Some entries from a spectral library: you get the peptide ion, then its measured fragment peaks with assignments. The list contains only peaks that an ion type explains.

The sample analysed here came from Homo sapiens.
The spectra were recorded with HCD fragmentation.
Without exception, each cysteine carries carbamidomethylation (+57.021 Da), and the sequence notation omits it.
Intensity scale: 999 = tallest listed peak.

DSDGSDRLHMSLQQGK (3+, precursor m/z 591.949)
110.07	513	imm. H
129.10	561	y1-H2O
147.11	134	y1
175.07	999	a2
185.06	658	b2-H2O
203.07	253	b2
204.14	208	y2
257.13	133	internal QQ
300.08	448	b3-H2O
314.18	168	y3-H2O
315.17	631	y3-NH3
329.18	132	internal SLQ
332.19	250	y3
443.23	279	y4-NH3
483.21	178	b9-H2O²⁺
483.71	129	b9-NH3²⁺
492.22	218	b9²⁺
573.34	156	y5
648.79	190	b12-H2O²⁺
660.37	937	y6
700.36	283	y12²⁺
720.36	211	y13-NH3²⁺
721.83	209	b13²⁺
728.88	923	y13²⁺
786.39	845	y14²⁺
791.42	665	y7
846.36	198	b8
983.42	228	b9
Confidence: 99%